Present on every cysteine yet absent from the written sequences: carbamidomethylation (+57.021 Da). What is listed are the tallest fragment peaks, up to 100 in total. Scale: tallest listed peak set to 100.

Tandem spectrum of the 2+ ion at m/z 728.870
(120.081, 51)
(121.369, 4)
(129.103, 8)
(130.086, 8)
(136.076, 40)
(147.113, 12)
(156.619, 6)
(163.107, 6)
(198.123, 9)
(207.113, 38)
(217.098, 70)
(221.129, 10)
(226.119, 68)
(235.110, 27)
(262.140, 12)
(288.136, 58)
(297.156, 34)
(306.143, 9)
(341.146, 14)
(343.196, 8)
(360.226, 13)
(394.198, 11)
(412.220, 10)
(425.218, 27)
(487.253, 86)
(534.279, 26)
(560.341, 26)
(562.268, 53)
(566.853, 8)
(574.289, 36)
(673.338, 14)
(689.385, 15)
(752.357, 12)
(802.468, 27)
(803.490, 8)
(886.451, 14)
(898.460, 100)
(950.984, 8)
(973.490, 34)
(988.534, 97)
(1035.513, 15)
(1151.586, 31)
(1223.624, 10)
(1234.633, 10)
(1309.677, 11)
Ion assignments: 147.11 is y1+, 360.23 is y3+, 560.34 is y5+, 689.39 is y6+, 802.47 is y7+, 988.53 is y9+, 1151.59 is y10+, 1309.68 is y12+, 235.11 is b2+, 306.14 is b3+, 129.10 is y1-H2O+, 130.09 is y1-NH3+, 343.20 is y3-NH3+, 217.10 is b2-H2O+, 288.14 is b3-H2O+, 207.11 is a2+, 120.08 is F immonium, 136.08 is Y immonium
Peptide call: FSAYGEIESINVK (confident)
Modified residues: none
Formula: C66H101N15O22
Theoretical neutral mass: 1455.7246 Da
Explained intensity: 46%
Precursor neutral mass: 1455.725 Da

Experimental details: The study's record names Spodoptera frugiperda and Trichoplusia ni. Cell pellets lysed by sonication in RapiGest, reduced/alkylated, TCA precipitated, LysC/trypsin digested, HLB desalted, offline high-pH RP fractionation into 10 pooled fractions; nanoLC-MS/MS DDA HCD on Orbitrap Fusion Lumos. Sample conditions: strain: High Five; material: cells; extract: tryptic peptides, high pH reversed-phase prefractionated; method: MaxQuant Andromeda peak list, HCD FTMS. Protease for the digest: trypsin. The peak lists were processed by MaxQuant, which moves fragments of known charge to their 1+ m/z.